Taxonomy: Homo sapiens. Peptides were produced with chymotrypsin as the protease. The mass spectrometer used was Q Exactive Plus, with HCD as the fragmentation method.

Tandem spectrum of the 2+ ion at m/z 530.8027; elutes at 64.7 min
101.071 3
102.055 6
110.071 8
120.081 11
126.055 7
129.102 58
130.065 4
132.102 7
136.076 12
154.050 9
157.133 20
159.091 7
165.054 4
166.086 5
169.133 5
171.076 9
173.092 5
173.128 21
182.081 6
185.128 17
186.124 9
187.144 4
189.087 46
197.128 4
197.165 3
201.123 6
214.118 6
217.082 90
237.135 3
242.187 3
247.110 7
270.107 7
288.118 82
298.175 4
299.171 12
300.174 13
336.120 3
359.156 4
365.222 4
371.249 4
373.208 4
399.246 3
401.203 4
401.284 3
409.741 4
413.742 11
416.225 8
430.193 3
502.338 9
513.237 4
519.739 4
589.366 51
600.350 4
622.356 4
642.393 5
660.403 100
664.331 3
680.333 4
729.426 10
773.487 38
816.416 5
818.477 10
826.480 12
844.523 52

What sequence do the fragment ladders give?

Precursor m/z 530.8027, charge 2+, neutral mass 1059.591 Da.

y ions: C-terminus first, starting mass water plus a proton (19.018):
y1 132.102: +113.084 = L/I
y3 401.284: +269.182 = a gap (could be L/I + R, in either order)
y4 502.338: +101.054 = T
y5 589.366: +87.028 = S
y6 660.403: +71.037 = A
y7 773.487: +113.084 = L/I
y8 844.523: +71.036 = A
Final y -> MH+: 216.08 = a gap (could be D + T, or E + S, in either order)

For the b series, read from the N-terminus and start from a proton (1.007):
b2 217.082: +216.075 = a gap (could be D + T, or E + S, in either order)
b3 288.118: +71.036 = A
b4 401.203: +113.085 = L/I
b? 816.416: +415.213 = a gap, not read here
Remainder from the last b ion to MH+ minus water: 226.17 = perhaps L/I + L/I

Across the two ladders, b 816.416 to the complement of y 401.284: 156.09 = R
Across the two ladders, b 816.416 to the complement of y 132.102: 113.09 = L/I

So far the sequence reads [216.075]ALASTRLL, with masses in place of the unread parts. L stands for leucine or isoleucine, which have the same mass.

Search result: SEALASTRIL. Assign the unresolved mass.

SE accounts for the 216.075 gap (calc. 216.075).
The whole peptide comes to 1059.592 Da, against 1059.591 measured.

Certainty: firm, 99%
Annotated peaks: 132.102 y1, 401.284 y3, 502.338 y4, 589.366 y5, 660.403 y6, 773.487 y7, 844.523 y8, 217.082 b2, 288.118 b3, 401.203 b4, 816.416 b8, 642.393 y6-H2O, 270.107 b3-H2O, 189.087 a2, 373.208 a4, 157.133 internal-AL-CO, 185.128 internal-AL, 416.225 internal-ASTR, 102.055 E immonium